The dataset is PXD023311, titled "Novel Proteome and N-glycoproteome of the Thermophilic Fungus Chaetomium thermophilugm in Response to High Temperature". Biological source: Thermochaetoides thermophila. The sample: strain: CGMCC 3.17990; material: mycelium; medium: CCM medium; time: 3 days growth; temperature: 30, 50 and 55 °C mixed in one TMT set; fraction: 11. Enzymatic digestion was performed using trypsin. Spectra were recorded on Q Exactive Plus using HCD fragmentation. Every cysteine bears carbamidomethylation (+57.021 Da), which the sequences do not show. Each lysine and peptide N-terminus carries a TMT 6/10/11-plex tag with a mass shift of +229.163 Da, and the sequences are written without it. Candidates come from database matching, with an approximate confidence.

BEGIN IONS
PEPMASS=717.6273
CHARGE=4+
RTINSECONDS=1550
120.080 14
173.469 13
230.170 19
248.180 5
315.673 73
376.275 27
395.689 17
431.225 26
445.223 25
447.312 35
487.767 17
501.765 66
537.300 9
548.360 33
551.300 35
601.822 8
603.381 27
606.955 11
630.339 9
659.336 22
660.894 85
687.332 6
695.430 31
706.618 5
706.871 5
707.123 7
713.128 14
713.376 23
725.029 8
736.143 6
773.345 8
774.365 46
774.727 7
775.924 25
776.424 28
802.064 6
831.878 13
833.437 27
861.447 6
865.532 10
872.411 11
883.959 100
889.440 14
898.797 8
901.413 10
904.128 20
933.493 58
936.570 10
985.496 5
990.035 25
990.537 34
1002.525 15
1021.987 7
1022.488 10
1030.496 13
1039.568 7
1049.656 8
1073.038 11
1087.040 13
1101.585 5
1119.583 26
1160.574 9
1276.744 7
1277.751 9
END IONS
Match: REDCVLVTDDDDRIAGIFTAK, probability 0.99
PTMs: only the fixed ones; Precursor error: -3.5 ppm; Bond coverage: 17 of 20; From protein: Putative 40S ribosomal protein (CTHT_0018890, G0S2Y0); Location: 111-131; Organism: Chaetomium thermophilum; Observed mass: 2866.480 Da; Residues the ladder does not order: R1-D3
Labelled peaks:
376.28 → y1+
447.31 → y2+
548.36 → y3+
695.43 → y4+
865.53 → y6+
936.57 → y7+
1049.66 → y8+
603.38 → y9++
660.89 → y10++
775.92 → y12++
833.44 → y13++
883.96 → y14++
933.49 → y15++
990.04 → y16++
1039.57 → y17++
1119.58 → y18++
630.34 → b3+
315.67 → b3++
395.69 → b4++
889.44 → b5+
445.22 → b5++
1002.53 → b6+
501.77 → b6++
1101.59 → b7+
551.30 → b7++
601.82 → b8++
659.34 → b9++
774.37 → b11++
831.88 → b12++
606.96 → b13+++
1030.50 → b16++
687.33 → b16+++
1087.04 → b17++
725.03 → b17+++
1160.57 → b18++
773.35 → b4-NH3+
872.41 → b5-NH3+
985.50 → b6-NH3+
901.41 → b13-NH3++
1021.99 → b16-NH3++
861.45 → a5+
713.13 → prec-H2O++++
713.38 → prec-NH3++++
120.08 → imm F
230.17 → whole tag
776.42 → y12++ isotope
990.54 → y16++ isotope
1022.49 → b16-NH3++ isotope